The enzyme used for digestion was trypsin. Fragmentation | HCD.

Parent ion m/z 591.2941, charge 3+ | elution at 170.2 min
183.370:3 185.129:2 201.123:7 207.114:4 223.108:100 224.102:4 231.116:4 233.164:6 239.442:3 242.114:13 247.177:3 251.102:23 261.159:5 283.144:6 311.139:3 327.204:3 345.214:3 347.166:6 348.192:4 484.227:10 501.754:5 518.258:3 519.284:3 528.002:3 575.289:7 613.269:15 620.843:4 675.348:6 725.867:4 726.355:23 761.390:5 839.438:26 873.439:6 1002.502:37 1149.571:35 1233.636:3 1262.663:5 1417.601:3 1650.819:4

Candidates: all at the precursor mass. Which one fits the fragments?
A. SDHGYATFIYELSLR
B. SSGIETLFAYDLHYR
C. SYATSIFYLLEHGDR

C, peptide SYATSIFYLLEHGDR. The b and y ions that match come to 0 for A, 0 for B and 14 for C.

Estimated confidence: secure, 99%
Peaks accounted for: internal SI 201.123; a(2) 223.108; internal IF-28 233.164; b(2) 251.102; internal IF 261.159; internal FY-28 283.144; internal FY 311.139; y(3) 347.166; internal SIF 348.192; y(4) 484.227; y(8)^2 501.754; internal YLLE 519.284; y(9)^2 575.289; y(5) 613.269; y(11)^2 675.348; y(12)^2 725.867; y(6) 726.355; y(13)^2 761.390; y(7) 839.438; y(8) 1002.502; y(9) 1149.571; y(10) 1262.663